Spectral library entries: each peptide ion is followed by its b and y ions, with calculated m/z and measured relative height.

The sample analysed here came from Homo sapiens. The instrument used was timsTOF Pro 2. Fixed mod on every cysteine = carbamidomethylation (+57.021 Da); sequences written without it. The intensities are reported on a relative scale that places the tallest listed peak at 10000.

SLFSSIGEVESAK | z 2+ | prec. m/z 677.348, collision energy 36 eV
201.123 / 988 b2
305.182 / 926 y3
348.192 / 2305 b3
434.225 / 3435 y4
435.224 / 1091 b4
522.256 / 1029 b5
533.293 / 3828 y5
635.340 / 720 b6
662.336 / 2469 y6
719.357 / 10000 y7
832.441 / 2900 y8
919.473 / 4485 y9
920.472 / 1461 b9
1006.505 / 4116 y10
1153.573 / 3188 y11

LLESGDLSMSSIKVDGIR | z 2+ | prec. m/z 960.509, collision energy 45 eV
227.175 / 8281 b2
345.224 / 10000 y3
356.218 / 5156 b3
443.250 / 3125 b4
460.251 / 7344 y4
559.320 / 8906 y5
615.298 / 7656 b6
687.415 / 7969 y6
728.383 / 7031 b7
800.499 / 5938 y7
815.415 / 7188 b8
974.563 / 3125 y9
1105.603 / 9531 y10
1192.635 / 3750 y11
1233.603 / 6250 b12
1305.719 / 7031 y12
1477.768 / 1562 y14
1575.793 / 6094 b15
1693.843 / 3594 y16

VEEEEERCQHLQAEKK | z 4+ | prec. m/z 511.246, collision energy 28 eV
229.118 / 10000 b2
275.208 / 1250 y2
358.161 / 2727 b3
404.250 / 4658 y3
427.248 / 6592 y7++
475.287 / 8750 y4
603.346 / 8408 y5
649.343 / 4092 y10++
713.865 / 6021 y11++
716.430 / 1136 y6
778.386 / 7271 y12++
842.907 / 6138 y13++
853.489 / 2954 y7

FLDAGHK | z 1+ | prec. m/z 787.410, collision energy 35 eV
284.172 / 1710 y2
341.193 / 1448 y3
376.187 / 8027 b3
412.230 / 10000 y4
527.257 / 5791 y5
641.304 / 9736 b6

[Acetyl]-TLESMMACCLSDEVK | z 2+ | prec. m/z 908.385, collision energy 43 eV
386.192 / 3667 b3
473.224 / 10000 b4
490.251 / 6831 y4
577.283 / 8833 y5
806.342 / 3501 b7
1010.428 / 4834 y8
1081.465 / 8335 y9
1212.506 / 9165 y10
1430.578 / 1833 y12

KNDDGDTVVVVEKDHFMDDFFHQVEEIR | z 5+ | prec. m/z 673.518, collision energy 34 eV
473.199 / 6836 b4
546.288 / 10000 y4
645.247 / 2245 b6
645.357 / 3572 y5
746.295 / 6528 b7
773.415 / 2551 y6
910.474 / 1021 y7
1057.542 / 4695 y8
1111.502 / 5815 y17++
1204.611 / 1122 y9

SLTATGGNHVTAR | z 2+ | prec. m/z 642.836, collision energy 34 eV
201.123 / 355 b2
246.156 / 1802 y2
302.171 / 4644 b3
347.204 / 3147 y3
373.208 / 2030 b4
446.272 / 2361 y4
474.256 / 584 b5
531.277 / 508 b6
583.331 / 1903 y5
697.374 / 2258 y6
702.342 / 533 b8
754.395 / 1980 y7
811.417 / 8350 y8
839.401 / 533 b9
912.465 / 10000 y9
938.469 / 660 b10
983.502 / 5840 y10
1039.517 / 584 b11
1084.549 / 5762 y11

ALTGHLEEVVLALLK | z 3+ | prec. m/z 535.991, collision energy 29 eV
187.144 / 1390 y3++
260.197 / 2886 y2
279.205 / 873 y5++
286.176 / 163 b3
328.739 / 1243 y6++
373.281 / 3328 y3
426.217 / 1110 b8++
444.318 / 6304 y4
475.751 / 1450 b9++
480.257 / 1820 b5
525.285 / 2854 b10++
557.402 / 9185 y5
581.827 / 340 b11++
593.341 / 2352 b6
632.387 / 5444 y11++
656.471 / 10000 y6
660.898 / 2174 y12++
711.422 / 6094 y13++
722.383 / 1879 b7
755.539 / 2072 y7
767.964 / 1154 y14++
851.426 / 4912 b8
884.582 / 1953 y8
950.494 / 3328 b9
1013.624 / 3640 y9
1049.563 / 3225 b10
1126.708 / 2588 y10
1162.647 / 1598 b11
1263.767 / 385 y11
1320.789 / 533 y12

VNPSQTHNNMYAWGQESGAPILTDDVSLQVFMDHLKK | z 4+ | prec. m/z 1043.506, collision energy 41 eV
509.281 / 5610 y8++
525.351 / 3049 y4
562.251 / 7197 b10++
627.310 / 4512 b6
640.378 / 6831 y5
643.783 / 3416 b11++
679.301 / 5854 b12++
772.341 / 3171 b13++
800.852 / 7197 b14++
864.881 / 5977 b15++
878.411 / 7075 b8
888.453 / 2561 y15++
918.487 / 1586 y7
929.402 / 10000 b16++
944.995 / 4634 y16++
972.918 / 5610 b17++
1036.948 / 2805 b19++
1050.064 / 6953 y18++
1085.583 / 1830 y19++
1114.093 / 1342 y20++
1123.495 / 3901 b10
1157.609 / 5732 y21++
1222.130 / 4390 y22++
1286.160 / 2561 y23++
1286.558 / 1586 b11
1314.671 / 6953 y24++
1357.595 / 5366 b12
1407.710 / 6221 y25++
1443.229 / 6465 y26++
1543.675 / 2683 b13

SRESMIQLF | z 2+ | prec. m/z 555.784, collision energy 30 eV
279.170 / 793 y2
460.215 / 1984 b4
520.313 / 4048 y4
591.255 / 5952 b5
704.340 / 3967 b6
832.398 / 10000 b7
945.482 / 952 b8

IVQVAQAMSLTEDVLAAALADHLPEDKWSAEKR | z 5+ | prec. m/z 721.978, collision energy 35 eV
341.218 / 1477 b3
432.257 / 7158 y3
440.287 / 4319 b4
503.294 / 4658 y4
511.324 / 7158 b5
590.326 / 2842 y5
623.315 / 2727 y10++
639.382 / 3069 b6
710.420 / 2842 b7
748.386 / 7388 y12++
776.405 / 3408 y6
841.460 / 10000 b8
897.960 / 2273 y15++
933.479 / 5454 y16++
968.997 / 2615 y17++
1004.516 / 2500 y18++
1061.058 / 7842 y19++
1110.592 / 2615 y20++
1168.106 / 6138 y21++
1232.627 / 4204 y22++
1245.622 / 1250 y10
1339.693 / 3865 y24++

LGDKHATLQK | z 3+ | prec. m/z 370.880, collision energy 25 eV
275.171 / 3418 y2
349.203 / 6328 y6++
388.255 / 1393 y3
489.303 / 4050 y4
499.275 / 10000 y9++
551.294 / 2786 b5
560.340 / 3037 y5
697.399 / 1393 y6
723.378 / 5444 b7

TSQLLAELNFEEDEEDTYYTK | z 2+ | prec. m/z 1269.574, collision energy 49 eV
411.224 / 6787 y3
430.230 / 2322 b4
543.314 / 7144 b5
574.287 / 10000 y4
614.351 / 9644 b6
675.335 / 1786 y5
743.393 / 7144 b7
856.477 / 4285 b8
919.404 / 2322 y7
1292.516 / 2142 y10
1568.627 / 3928 y12
1682.670 / 6250 y13

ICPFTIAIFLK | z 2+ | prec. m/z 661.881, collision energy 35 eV
260.197 / 2620 y2
274.122 / 6548 b2
407.265 / 4404 y3
520.349 / 6309 y4
591.386 / 1310 y5
619.291 / 1190 b5
704.471 / 8213 y6
805.518 / 6787 y7
916.496 / 6548 b8
952.587 / 7617 y8
1049.639 / 10000 y9
1209.670 / 5479 y10